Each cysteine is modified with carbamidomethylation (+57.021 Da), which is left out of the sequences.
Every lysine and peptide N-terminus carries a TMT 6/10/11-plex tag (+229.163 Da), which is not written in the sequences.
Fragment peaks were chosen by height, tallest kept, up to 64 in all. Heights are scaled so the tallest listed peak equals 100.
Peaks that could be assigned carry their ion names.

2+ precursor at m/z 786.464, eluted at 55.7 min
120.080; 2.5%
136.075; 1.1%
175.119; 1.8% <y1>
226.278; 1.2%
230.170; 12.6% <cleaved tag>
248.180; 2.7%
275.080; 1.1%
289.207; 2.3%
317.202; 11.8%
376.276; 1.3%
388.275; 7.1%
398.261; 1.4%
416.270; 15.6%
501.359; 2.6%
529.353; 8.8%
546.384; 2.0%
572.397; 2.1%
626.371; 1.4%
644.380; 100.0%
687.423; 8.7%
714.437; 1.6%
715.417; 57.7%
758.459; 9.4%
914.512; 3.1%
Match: VLQLEEELTLR (prob. 0.60)

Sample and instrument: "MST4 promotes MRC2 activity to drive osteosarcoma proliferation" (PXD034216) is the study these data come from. This one is from Homo sapiens. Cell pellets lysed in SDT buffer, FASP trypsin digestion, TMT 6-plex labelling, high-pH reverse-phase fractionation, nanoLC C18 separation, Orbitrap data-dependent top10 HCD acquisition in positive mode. The sample: strain: SaOS-2; material: osteosarcoma cells; tmt mix: MST4 overexpression and empty vector control, three replicates each. Proteins were digested with trypsin. Acquisition: HCD on Orbitrap Fusion.